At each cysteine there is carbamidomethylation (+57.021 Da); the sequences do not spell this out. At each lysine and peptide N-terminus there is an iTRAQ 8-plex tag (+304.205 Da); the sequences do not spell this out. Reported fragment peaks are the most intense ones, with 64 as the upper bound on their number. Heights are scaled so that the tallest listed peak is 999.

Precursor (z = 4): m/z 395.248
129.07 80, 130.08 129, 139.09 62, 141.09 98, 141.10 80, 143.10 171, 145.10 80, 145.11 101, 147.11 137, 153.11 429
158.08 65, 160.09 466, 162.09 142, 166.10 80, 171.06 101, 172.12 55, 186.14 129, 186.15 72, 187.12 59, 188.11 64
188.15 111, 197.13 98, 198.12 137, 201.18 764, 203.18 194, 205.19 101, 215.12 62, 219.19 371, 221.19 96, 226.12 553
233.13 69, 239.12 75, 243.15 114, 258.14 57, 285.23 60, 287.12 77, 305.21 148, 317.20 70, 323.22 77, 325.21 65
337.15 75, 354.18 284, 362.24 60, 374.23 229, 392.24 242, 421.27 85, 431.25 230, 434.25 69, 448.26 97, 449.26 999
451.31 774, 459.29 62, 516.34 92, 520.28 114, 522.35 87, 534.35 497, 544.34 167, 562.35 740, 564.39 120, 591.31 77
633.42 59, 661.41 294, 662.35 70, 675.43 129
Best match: SGLVPQQIK
Posterior probability: 99%
Other contenders: none
PTMs: only the fixed ones; Calculated mass: 1576.9762 Da; Backbone bonds with an ion: 6 of 8; From protein: Vigilin (Hdlbp, Q8VDJ3); Protein's organism: Mus musculus; Neutral mass: 1576.963 Da; Residues the ladder does not order: P5-Q7
Annotated peaks:
* 449.26 = b2+
* 451.31 = y1+
* 562.35 = b3+
* 534.35 = a3+
* 661.41 = b4+
* 354.18 = internal PQQ
* 392.24 = b1+
* 431.25 = b2-H2O+
* 544.34 = b3-H2O+
* 305.21 = cleaved tag
* 675.43 = y3-NH3+
* 564.39 = y2+
* 421.27 = a2+
* 459.29 = y5++
* 633.42 = a4+

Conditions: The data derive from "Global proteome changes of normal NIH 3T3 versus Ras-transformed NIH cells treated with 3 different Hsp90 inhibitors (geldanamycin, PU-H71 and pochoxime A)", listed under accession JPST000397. The material is from Mus musculus. Sample details: material: cultured fibroblast cells; time: 24 h treatment; medium: DMEM with 10% fetal bovine serum; mixed in run: normal NIH-3T3 and Ras-transformed NIH-3T3 cells treated with vehicle (DMSO), geldanamycin, PU-H71 or pochoxime A. Digest: trypsin. Instrument used: TripleTOF 5600.